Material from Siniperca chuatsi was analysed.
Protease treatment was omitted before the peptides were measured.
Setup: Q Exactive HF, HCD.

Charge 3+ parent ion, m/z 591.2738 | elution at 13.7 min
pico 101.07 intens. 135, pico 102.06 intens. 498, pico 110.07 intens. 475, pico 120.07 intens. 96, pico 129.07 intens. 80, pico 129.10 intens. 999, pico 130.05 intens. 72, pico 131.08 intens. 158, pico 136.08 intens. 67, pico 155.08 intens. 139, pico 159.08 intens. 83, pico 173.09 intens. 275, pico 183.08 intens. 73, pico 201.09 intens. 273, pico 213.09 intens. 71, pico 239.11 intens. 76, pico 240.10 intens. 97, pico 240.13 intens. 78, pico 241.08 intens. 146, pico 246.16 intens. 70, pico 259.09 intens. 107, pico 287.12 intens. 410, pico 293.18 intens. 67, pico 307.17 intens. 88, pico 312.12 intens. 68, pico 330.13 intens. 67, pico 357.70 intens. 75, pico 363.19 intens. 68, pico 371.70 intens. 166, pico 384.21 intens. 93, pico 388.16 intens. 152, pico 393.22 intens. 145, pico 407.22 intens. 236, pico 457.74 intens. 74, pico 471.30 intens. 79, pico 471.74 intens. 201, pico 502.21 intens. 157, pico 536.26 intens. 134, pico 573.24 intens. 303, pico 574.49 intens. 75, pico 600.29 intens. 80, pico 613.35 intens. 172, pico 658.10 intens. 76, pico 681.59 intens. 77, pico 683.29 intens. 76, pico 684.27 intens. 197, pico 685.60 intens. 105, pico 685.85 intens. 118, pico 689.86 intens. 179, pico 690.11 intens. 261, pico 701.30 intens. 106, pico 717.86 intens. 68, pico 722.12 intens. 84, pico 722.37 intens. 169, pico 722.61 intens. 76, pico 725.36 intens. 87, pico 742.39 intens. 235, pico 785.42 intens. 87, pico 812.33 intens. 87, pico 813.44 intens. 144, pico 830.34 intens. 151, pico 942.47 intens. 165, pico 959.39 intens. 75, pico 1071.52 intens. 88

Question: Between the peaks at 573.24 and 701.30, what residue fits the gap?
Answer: The gap is 128.06, which matches glutamine (Q), residue mass 128.06.

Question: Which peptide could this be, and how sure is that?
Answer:
- KRQAEEAEEQANTHM: 99%

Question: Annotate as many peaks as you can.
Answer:
* 102.06 = Imm-E
* 110.07 = Imm-H
* 287.12 = y2
* 573.24 = y5
* 173.09 = int(AE-CO)
* 201.09 = int(AE)
* 407.22 = b7(2+)
* 742.39 = b6
* 471.74 = b8(2+)
* 684.27 = y6-NH3
* 613.35 = b5
* 371.70 = b6(2+)
* 942.47 = b8
* 502.21 = y4
* 388.16 = y3
* 830.34 = y7
* 241.08 = int(EE-H2O)
* 101.07 = Imm-Q
* 536.26 = b9(2+)
* 259.09 = int(EE)
* 701.30 = y6
* 307.17 = b5(2+)
* 1071.52 = b9
* 725.36 = b6-NH3
* 812.33 = y7-H2O
* 600.29 = b10(2+)
* 239.11 = int(TH)
* 683.29 = y6-H2O
* 959.39 = y8
* 183.08 = int(AE-H2O)
* 312.12 = int(AEE-H2O)
* 363.19 = b6-NH3(2+)
* 330.13 = int(AEE)

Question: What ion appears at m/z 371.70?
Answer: The m/z 371.70 peak is b6(2+), meaning the first 6 residues (KRQAEE), charge 2+.

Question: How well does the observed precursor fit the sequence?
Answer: Calculation gives m/z 591.2724, hence an error of +2.3 ppm.

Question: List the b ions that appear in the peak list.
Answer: b5, b6, b7, b8, b9 and b10.